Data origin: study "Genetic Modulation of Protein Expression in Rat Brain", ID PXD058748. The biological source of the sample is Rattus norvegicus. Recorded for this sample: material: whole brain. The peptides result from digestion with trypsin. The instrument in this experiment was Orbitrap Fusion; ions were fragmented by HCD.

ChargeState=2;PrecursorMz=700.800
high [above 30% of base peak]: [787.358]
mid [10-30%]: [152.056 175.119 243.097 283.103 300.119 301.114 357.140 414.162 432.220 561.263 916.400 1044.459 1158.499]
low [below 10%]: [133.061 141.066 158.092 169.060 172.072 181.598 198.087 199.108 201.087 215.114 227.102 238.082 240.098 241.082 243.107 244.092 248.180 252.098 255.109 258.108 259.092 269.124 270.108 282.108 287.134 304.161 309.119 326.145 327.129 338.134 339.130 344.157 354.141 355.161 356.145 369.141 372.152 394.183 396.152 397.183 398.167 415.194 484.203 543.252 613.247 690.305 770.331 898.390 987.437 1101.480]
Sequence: (ac)-AEGGGAEPEEQER (prob. 99%)
Modifications: acetylation on the N-terminus
Elemental formula: C55H85N17O26
Matched intensity: 79%
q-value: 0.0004
Observed mass: 1399.585 Da
Labelled peaks:
- y1-NH3+, 158.092
- internal GGG, 172.072
- y1+, 175.119
- internal EP-CO, 199.108
- internal AE, 201.087
- internal EP, 227.102
- internal EQ-H2O, 240.098
- internal EE-H2O, 241.082
- b2+, 243.097
- internal GGGA, 243.107
- internal EGG, 244.092
- internal EQ, 258.108
- internal EE, 259.092
- b3-H2O+, 282.108
- y2-NH3+, 287.134
- b3+, 300.119
- internal EGGG, 301.114
- y2+, 304.161
- internal EPE-H2O, 338.134
- b4-H2O+, 339.130
- internal GAEP, 355.161
- internal EPE, 356.145
- b4+, 357.140
- y6++, 394.183
- b5-H2O+, 396.152
- b5+, 414.162
- y3-NH3+, 415.194
- y3+, 432.220
- internal PEEQ, 484.203
- y4-H2O+, 543.252
- y4+, 561.263
- internal PEEQE, 613.247
- y5+, 690.305
- y6-NH3+, 770.331
- y6+, 787.358
- y7-H2O+, 898.390
- y7+, 916.400
- y8+, 987.437
- y9+, 1044.459
- y10+, 1101.480
- y11+, 1158.499